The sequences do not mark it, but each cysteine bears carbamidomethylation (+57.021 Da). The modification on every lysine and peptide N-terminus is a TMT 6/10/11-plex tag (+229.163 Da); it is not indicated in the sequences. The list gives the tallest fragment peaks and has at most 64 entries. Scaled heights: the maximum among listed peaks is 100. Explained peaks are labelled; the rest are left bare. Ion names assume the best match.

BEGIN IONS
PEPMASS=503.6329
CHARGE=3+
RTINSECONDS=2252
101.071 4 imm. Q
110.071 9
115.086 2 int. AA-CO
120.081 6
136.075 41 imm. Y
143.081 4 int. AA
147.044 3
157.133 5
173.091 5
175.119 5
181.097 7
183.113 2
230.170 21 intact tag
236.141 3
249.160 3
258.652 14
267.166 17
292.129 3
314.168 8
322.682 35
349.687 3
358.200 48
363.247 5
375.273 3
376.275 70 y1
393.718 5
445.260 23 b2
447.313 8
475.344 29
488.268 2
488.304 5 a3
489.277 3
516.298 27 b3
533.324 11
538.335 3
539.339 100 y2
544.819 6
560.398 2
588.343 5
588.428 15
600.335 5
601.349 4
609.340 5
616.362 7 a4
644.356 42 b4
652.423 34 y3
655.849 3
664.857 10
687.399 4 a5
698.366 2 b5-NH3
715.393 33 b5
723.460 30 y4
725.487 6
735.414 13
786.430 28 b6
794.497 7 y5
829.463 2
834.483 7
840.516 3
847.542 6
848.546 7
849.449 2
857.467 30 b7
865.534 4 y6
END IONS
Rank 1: TNAQAAALYK
Reliability: almost certain
Modified residues: only the fixed ones | Error: +0.3 ppm | Intensity explained: 60% | Bond coverage: 8 of 9 | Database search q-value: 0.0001 | Protein: Gelsolin-like domain-containing protein (CAPG, A0ABI7W0S4) | Taxon: Felis catus | Stretches of unproven order: T1-N2

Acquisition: Species of origin: Felis catus. Sample conditions: material: kidney medulla. The proteins had been digested by trypsin. Spectra from Orbitrap Fusion Lumos.